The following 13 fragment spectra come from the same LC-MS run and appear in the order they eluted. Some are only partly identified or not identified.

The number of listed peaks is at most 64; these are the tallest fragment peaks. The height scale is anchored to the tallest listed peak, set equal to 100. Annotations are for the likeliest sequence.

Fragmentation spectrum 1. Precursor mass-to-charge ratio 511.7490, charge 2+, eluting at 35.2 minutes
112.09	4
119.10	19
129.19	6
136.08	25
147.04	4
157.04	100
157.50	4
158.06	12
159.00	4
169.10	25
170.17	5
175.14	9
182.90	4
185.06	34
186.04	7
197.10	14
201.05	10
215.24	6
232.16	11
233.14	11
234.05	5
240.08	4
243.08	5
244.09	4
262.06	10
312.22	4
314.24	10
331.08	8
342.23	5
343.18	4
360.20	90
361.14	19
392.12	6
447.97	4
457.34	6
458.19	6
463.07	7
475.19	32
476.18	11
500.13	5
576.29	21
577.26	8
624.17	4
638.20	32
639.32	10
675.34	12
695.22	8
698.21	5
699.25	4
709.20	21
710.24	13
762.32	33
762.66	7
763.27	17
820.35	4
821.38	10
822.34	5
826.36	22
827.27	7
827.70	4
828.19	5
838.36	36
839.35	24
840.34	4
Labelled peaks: y1 = 175.14 | y2 = 232.16 | y3 = 360.20 | y4 = 475.19 | y5 = 638.20 | y6 = 709.20 | y7 = 838.36 | b2 = 185.06 | b3 = 314.24 | y3-18 = 342.23 | y4-17 = 458.19 | y7-17 = 821.38 | a2 or y1-18 = 157.04 | Imm-Y = 136.08 | y3 13C = 361.14 | y4 13C = 476.18 | y5 13C = 639.32 | y6 13C = 710.24 | y7-17 13C = 822.34 | y7 13C = 839.35
Possible peptides:
- AIEAYN(deam)QGR - fairly high
Molecular formula: C43H67N13O16
Precursor mass error: +0.6 ppm
Share of listed intensity explained: 58%
Organism: Mus musculus
Order taken from the database: A1-I2

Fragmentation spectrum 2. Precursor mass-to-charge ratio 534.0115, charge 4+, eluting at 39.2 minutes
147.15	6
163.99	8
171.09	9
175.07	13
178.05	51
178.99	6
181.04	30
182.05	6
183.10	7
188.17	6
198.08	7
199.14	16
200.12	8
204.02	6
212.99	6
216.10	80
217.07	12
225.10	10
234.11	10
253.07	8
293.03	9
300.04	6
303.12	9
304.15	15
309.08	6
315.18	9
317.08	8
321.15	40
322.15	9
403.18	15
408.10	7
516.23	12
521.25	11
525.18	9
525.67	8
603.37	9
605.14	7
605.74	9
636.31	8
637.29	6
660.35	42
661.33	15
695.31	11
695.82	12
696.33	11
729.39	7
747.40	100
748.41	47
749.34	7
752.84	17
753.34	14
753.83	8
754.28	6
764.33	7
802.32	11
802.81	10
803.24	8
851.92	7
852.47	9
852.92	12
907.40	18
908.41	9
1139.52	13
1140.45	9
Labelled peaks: y1 = 147.15 | y2 = 234.11 | y3 = 321.15 | y5 = 521.25 | y6 = 636.31 | y7 = 764.33 | y10 = 1139.52 | y12^2 = 695.82 | y13^2 = 752.84 | y14^2 = 802.32 | y15^2 = 851.92 | b2 = 216.10 | b3 = 303.12 | y3-17 = 304.15 | y7-17 = 747.40 | b2-18 = 198.08 | b2-17 = 199.14 | a2 = 188.17 | a4 = 403.18 | y7-17 13C = 748.41 | y10 13C = 1140.45
Possible peptides:
- SQSQVVN(deam)HIC(cam)SKQDSISSK - fairly high
Molecular formula: C86H145N27O34S
Precursor mass error: +0.0 ppm
Share of listed intensity explained: 48%
Organism: Mus musculus
Order taken from the database: S1-Q2, H8-I9, C10-K12, S15-I16

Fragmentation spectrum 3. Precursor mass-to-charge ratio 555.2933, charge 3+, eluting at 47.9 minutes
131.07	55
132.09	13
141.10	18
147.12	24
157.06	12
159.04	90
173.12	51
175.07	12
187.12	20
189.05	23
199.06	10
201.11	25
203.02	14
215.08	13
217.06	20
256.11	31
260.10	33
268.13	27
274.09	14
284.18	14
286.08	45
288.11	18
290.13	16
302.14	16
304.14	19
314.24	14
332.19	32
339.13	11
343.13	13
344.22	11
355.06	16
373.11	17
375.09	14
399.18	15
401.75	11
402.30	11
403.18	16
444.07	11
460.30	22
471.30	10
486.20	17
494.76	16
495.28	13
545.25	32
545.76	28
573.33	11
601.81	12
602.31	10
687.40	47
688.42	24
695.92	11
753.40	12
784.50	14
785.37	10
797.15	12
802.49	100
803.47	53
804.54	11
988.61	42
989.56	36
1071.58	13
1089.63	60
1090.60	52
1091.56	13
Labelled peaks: y1 = 147.12 | y3 = 332.19 | y4 = 460.30 | y5 = 573.33 | y6 = 687.40 | y7 = 802.49 | y8 = 988.61 | y8^2 = 494.76 | y9 = 1089.63 | y9^2 = 545.25 | y10^2 = 601.81 | y13^2 = 753.40 | y14^2 = 797.15 | b3 = 274.09 | b4 = 375.09 | b7^2 = 339.13 | y3-18 = 314.24 | y9-18 = 1071.58 | b2-18 = 141.10 | b3-18 = 256.11 | a2 = 131.07 | y7^2 or y10^3 = 401.75 | y6 13C = 688.42 | y7 13C = 803.47 | y9 13C = 1090.60
Possible peptides:
- ASDTSITWN(deam)NLKGKK - fairly high
- ASDTSITWNN(deam)LKGKK - very low
Localization is not certain.
Molecular formula: C72H118N20O25
Precursor mass error: +0.2 ppm
Share of listed intensity explained: 48%
Order taken from the database: G13-K14

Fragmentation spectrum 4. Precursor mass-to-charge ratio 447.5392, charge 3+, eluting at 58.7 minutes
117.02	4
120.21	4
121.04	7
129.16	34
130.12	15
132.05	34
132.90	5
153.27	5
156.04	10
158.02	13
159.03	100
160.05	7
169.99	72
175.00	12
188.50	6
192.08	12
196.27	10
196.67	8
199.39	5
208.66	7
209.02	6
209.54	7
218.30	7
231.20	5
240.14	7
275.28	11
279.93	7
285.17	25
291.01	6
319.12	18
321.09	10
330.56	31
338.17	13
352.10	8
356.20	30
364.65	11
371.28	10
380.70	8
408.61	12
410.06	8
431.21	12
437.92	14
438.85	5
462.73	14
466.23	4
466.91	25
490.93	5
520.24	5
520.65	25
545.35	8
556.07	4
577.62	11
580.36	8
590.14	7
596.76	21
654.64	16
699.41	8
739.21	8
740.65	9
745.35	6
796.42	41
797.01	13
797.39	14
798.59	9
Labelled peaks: y1 = 175.00 | y2 = 338.17 | y2^2 = 169.99 | y3 = 466.23 | y5 = 739.21 | y6 = 796.42 | y7^2 = 462.73 | y8^2 = 520.65 | y9^2 = 577.62 | b4 = 545.35 | y1-17 = 158.02 | y2-17 = 321.09 | b2-17 = 285.17 | Imm-W = 159.03
Possible peptides:
- WN(deam)DKGC(cam)LQYR - fairly high
Molecular formula: C58H85N17O18S
Precursor mass error: -1.6 ppm
Share of listed intensity explained: 39%
Organism: Mus musculus
Order taken from the database: C6-L7

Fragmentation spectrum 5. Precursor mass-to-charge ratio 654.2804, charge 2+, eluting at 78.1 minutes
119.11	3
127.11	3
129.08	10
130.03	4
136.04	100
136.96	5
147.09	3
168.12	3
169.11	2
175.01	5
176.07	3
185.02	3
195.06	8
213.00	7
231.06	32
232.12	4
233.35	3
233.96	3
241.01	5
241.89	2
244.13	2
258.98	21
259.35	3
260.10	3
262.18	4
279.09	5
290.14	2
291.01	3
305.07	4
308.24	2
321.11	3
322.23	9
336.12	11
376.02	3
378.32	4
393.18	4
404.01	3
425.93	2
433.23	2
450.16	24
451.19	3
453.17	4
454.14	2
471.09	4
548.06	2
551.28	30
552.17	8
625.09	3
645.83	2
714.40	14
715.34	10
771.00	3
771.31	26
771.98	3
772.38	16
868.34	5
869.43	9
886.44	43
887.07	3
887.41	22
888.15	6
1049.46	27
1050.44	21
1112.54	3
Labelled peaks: y1 = 175.01 | y2 = 322.23 | y3 = 393.18 | y4 = 450.16 | y5 = 551.28 | y6 = 714.40 | y7 = 771.31 | y8 = 886.44 | y9 = 1049.46 | b2 = 258.98 | y2-17 = 305.07 | y4-17 = 433.23 | y8-18 = 868.34 | y8-17 = 869.43 | b2-18 = 241.01 | b3-18 = 404.01 | a2 = 231.06 | Imm-Y = 136.04 | y4 13C = 451.19 | y5 13C = 552.17 | y9 13C = 1050.44
Possible peptides:
- EEYN(deam)GYTGAFR - fairly high
Molecular formula: C58H78N14O21
Precursor mass error: -0.3 ppm
Share of listed intensity explained: 67%
Order taken from the database: none

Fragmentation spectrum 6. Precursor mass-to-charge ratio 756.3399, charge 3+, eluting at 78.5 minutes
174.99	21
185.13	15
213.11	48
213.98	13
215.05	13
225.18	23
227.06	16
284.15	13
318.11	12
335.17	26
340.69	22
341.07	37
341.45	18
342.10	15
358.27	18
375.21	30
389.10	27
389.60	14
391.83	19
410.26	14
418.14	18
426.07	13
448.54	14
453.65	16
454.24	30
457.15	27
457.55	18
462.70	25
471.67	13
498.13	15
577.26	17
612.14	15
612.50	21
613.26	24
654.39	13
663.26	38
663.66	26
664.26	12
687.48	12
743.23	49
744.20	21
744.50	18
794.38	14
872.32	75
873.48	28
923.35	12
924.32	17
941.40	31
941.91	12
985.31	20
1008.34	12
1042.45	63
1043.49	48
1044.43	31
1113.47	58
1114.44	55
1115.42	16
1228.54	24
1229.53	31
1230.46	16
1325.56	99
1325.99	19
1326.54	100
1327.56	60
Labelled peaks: y1 = 174.99 | y2 = 335.17 | y3 = 498.13 | y4 = 612.14 | y5 = 743.23 | y6 = 872.32 | y7 = 985.31 | y8 = 1042.45 | y9 = 1113.47 | y10 = 1228.54 | y11 = 1325.56 | y11^2 = 663.26 | b2 = 225.18 | b4 = 454.24 | b6^2 = 340.69 | b7 = 794.38 | b8 = 941.40 | b10^2 = 577.26 | b11^2 = 613.26 | y2-17 = 318.11 | y11-18^2 = 654.39 | b8-18 = 923.35 | b8-17 = 924.32 | y5 13C = 744.20 | y6 13C = 873.48 | y8 13C = 1043.49
Possible peptides:
- HSKTPENFPDAGLEMNYC(cam)R with an M+1 precursor - high
Molecular formula: C96H144N28O32S2
Share of listed intensity explained: 47%
Organism: Mus musculus
Order taken from the database: H1-S2, K3-T4, P5-E6

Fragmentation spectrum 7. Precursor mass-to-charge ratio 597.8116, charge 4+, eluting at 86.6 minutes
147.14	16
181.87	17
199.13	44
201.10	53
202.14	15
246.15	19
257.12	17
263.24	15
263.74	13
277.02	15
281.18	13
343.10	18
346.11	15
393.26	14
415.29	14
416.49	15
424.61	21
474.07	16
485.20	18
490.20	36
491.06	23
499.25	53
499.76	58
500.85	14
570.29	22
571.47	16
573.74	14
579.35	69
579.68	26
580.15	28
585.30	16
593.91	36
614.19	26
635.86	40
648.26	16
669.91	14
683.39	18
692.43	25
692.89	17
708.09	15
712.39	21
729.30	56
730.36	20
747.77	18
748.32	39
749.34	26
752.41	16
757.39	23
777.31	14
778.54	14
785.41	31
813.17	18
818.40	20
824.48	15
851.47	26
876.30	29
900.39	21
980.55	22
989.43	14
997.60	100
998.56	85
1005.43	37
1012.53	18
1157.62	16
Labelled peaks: y1 = 147.14 | y2 = 246.15 | y3 = 343.10 | y7 = 785.41 | y7^2 = 393.26 | y8 = 900.39 | y9 = 997.60 | y9^2 = 499.76 | y10 = 1157.62 | y10^2 = 579.35 | y11^2 = 635.86 | y12^2 = 692.43 | y13^2 = 757.39 | b4 = 485.20 | b5 = 614.19 | b6 = 729.30 | b7 = 876.30 | b8 = 1005.43 | y10-18^2 = 570.29 | a2 = 201.10 | b6 13C = 730.36
Possible peptides:
- N(deam)LKQEDFELLC(cam)PDGTRKPVK - medium
- NLKQ(deam)EDFELLC(cam)PDGTRKPVK - very low
Localization is not certain.

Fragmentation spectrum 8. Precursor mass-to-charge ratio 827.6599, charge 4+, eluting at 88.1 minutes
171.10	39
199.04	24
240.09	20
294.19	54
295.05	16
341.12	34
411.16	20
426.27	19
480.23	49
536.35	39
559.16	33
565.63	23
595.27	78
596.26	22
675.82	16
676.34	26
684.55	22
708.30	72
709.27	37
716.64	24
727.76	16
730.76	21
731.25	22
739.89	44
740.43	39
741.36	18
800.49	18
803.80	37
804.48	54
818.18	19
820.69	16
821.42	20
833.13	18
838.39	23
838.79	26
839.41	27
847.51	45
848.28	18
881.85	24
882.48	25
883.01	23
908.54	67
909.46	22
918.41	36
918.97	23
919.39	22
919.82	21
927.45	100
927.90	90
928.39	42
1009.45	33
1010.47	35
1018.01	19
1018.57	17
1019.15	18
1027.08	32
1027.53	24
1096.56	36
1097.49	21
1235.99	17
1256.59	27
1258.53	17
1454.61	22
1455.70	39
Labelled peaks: y2 = 294.19 | y4 = 480.23 | y5 = 595.27 | y6 = 708.30 | y7 = 821.42 | y8 = 908.54 | y9 = 1009.45 | y10 = 1096.56 | y11 = 1256.59 | y13 = 1454.61 | y13^2 = 727.76 | b12^2 = 675.82 | b13^2 = 739.89 | b14^2 = 803.80 | b14^3 = 536.35 | b15^2 = 847.51 | b15^3 = 565.63 | b16^2 = 927.45 | b9-18 = 1018.57 | b7 or b15-18^2 = 838.39 | b18-17^2 or b18-18^2 = 1018.01 | y5 13C = 596.26 | y6 13C = 709.27 | y8 13C = 909.46 | y10 13C = 1097.49
Possible peptides:
- KGHVLFRPTVSQQQSC(cam)PTC(cam)STSLLN(deam)GEFK - high
Molecular formula: C142H227N41O46S2
Precursor mass error: -0.6 ppm
Share of listed intensity explained: 47%
Organism: Mus musculus
Order taken from the database: K1-Q12, P17-T18, G26-E27, F28-K29

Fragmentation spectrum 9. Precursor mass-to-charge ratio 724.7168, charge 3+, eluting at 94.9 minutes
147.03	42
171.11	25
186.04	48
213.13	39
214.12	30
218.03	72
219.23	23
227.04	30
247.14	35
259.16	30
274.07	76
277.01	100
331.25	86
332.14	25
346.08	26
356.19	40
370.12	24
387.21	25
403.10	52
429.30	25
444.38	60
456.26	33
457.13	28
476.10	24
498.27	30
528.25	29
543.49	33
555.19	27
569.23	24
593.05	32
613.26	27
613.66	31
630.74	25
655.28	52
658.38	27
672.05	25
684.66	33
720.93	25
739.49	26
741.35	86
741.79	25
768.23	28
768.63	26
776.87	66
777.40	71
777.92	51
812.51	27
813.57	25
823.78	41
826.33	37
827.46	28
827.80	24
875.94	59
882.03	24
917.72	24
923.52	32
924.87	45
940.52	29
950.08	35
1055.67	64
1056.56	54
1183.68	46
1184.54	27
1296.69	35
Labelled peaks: y1 = 147.03 | y2 = 218.03 | y3 = 331.25 | y4 = 444.38 | y5 = 543.49 | y6 = 658.38 | y8 = 812.51 | y9 = 940.52 | y10 = 1055.67 | y10^2 = 528.25 | y11 = 1183.68 | y12 = 1296.69 | y14^2 = 741.35 | y15^2 = 777.40 | y16^2 = 826.33 | y17^2 = 875.94 | b3 = 274.07 | b4-18 = 403.10 | y10 13C = 1056.56 | y11 13C = 1184.54
Possible peptides:
- GSEM(ox)VVAGKLQDQGPDVLLAK with an M+1 precursor - high
Molecular formula: C93H159N25O32S
Share of listed intensity explained: 41%
Organism: Mus musculus
Order taken from the database: G1-E3, G8-K9, G14-P15

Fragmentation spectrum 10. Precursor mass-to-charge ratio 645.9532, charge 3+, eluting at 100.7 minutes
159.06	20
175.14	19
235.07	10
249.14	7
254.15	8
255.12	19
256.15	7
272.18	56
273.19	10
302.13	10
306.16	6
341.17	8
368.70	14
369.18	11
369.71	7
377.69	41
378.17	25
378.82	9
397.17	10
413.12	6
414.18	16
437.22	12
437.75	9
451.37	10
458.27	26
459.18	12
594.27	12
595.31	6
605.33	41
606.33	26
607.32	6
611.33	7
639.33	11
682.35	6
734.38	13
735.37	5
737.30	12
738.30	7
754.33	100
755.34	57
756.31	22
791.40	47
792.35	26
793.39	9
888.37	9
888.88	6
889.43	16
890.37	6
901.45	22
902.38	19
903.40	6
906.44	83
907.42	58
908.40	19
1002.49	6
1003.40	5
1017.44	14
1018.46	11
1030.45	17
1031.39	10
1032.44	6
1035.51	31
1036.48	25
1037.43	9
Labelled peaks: y1 = 175.14 | y2 = 272.18 | y3 = 458.27 | y4 = 605.33 | y5 = 734.38 | y6 = 791.40 | y7 = 906.44 | y8 = 1035.51 | y14^2 = 888.88 | b3 = 414.18 | b5 = 639.33 | b6 = 754.33 | b6^2 = 377.69 | b7 = 901.45 | b7^2 = 451.37 | b8 = 1030.45 | y2-18 = 254.15 | y2-17 = 255.12 | y7-17 = 889.43 | y8-18 = 1017.44 | b3-17 = 397.17 | b6-17 = 737.30 | a5 = 611.33 | Imm-W = 159.06 | y5 13C = 735.37 | b6-17 13C = 738.30 | b6 13C = 755.34 | y6 13C = 792.35 | y7-17 13C = 890.37 | y7 13C = 907.42 | y8-18 13C = 1018.46 | b8 13C = 1031.39 | y8 13C = 1036.48
Possible peptides:
- C(cam)PRPQDFEN(deam)GEFWPR - high
Molecular formula: C86H118N24O26S
Precursor mass error: +0.4 ppm
Share of listed intensity explained: 72%
Order taken from the database: P2-R3, P4-Q5

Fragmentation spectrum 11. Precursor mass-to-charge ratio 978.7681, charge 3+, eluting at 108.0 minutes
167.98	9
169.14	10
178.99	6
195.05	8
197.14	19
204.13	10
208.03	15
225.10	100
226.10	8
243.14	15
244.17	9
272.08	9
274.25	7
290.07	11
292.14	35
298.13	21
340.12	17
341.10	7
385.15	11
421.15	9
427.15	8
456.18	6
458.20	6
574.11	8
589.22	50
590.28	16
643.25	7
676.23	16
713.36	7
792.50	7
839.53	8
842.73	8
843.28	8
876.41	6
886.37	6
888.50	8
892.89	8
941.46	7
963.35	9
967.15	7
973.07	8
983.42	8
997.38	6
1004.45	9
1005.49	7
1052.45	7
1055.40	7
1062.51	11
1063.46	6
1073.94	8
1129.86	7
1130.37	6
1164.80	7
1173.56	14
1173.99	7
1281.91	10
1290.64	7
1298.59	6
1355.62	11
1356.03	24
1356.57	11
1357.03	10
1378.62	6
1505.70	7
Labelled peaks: y2 = 292.14 | y3 = 421.15 | y5 = 589.22 | y6 = 676.23 | y8 = 876.41 | y9 = 1004.45 | y14 = 1505.70 | y16^2 = 886.37 | y24^2 = 1356.03 | b2 = 225.10 | b3 = 340.12 | b4 = 427.15 | b5 = 574.11 | b8 = 963.35 | b9 = 1062.51 | b19^2 = 1073.94 | b21^2 = 1173.56 | b2-17 = 208.03 | b14-18^2 = 792.50 | a2 = 197.14 | b15-17^2 or b15-18^2 = 843.28 | y5 13C = 590.28 | y9 13C = 1005.49 | b9 13C = 1063.46
Possible peptides:
- SHN(deam)SFTC(cam)QVTHEGDTVEKSLSPAEC(cam)L - high
Molecular formula: C121H188N34O47S2
Precursor mass error: +0.6 ppm
Share of listed intensity explained: 55%
Order taken from the database: S1-H2, T6-Q8, H11-E12, G13-E17, P22-A23, C25-L26

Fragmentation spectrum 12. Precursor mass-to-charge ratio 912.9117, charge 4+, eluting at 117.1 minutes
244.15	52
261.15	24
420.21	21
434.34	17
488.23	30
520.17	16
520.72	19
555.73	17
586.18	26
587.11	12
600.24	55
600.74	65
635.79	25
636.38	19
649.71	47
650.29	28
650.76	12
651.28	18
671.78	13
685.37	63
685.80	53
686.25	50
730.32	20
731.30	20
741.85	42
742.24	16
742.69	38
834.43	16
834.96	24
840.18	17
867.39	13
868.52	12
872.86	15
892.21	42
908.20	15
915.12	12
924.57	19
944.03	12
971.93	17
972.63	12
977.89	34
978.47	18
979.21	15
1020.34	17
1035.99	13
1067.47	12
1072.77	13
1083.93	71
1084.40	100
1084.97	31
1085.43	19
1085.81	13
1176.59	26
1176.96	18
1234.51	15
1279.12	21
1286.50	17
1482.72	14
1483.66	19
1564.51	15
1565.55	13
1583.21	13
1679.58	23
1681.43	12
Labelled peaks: y2 = 261.15 | y4 = 488.23 | y14^2 = 834.43 | y15^2 = 892.21 | y17^2 = 977.89 | y19^2 = 1083.93 | b6 = 730.32 | b7 = 867.39 | b7^2 = 434.34 | b8 = 924.57 | b9^2 = 520.17 | b10^2 = 600.74 | b11^2 = 649.71 | b12^2 = 685.37 | b13 = 1482.72 | b13^2 = 741.85 | b19^2 = 1020.34 | b26^3 = 972.63 | y5-17 = 586.18 | y5-17 13C = 587.11
Possible peptides:
- ERFPSLHGDC(cam)VALPN(deam)GDDGEC(cam)RGNLFMDINNK - fairly high
Molecular formula: C152H234N46O53S3
Precursor mass error: -0.4 ppm
Share of listed intensity explained: 37%
Organism: Mus musculus
Order taken from the database: E1-L6, P14-N15, G16-D17, E20-F26, M27-D28, I29-N30, N31-K32

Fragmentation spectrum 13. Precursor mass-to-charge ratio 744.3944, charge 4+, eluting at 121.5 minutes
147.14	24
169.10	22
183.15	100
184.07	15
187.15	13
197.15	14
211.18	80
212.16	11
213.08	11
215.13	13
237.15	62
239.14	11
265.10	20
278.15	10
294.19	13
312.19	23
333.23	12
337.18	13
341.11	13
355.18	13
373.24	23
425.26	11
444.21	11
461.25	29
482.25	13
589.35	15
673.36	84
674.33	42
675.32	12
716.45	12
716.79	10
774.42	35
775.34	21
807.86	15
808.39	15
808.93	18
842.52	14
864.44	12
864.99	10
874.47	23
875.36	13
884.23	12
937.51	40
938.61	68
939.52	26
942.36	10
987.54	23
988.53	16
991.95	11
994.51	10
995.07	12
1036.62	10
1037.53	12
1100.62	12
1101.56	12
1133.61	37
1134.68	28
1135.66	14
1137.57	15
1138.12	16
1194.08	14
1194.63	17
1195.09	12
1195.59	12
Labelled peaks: y1 = 147.14 | y3 = 333.23 | y4 = 461.25 | y6 = 673.36 | y6^2 = 337.18 | y7 = 774.42 | y8 = 937.51 | y9 = 1036.62 | y10 = 1133.61 | y14^2 = 808.39 | y15^2 = 864.44 | y17^2 = 994.51 | y20^2 = 1137.57 | y21^2 = 1194.08 | b2 = 211.18 | b4 = 425.26 | b8 = 874.47 | b9 = 987.54 | b10 = 1100.62 | b19^2 = 1101.56 | a2 = 183.15 | y6 13C = 674.33 | y7 13C = 775.34 | b8 13C = 875.36 | b9 13C = 988.53 | y10 13C = 1134.68
Possible peptides:
- IPITYNN(deam)GILFIHTDKPVYTPDQSVK - medium
- IPITYN(deam)NGILFIHTDKPVYTPDQSVK - very low
Localization is not certain.

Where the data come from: The sample comes from Mus musculus. The protein sample was treated with trypsin for digestion. Fragment masses are of low resolution, good to about 0.5 m/z.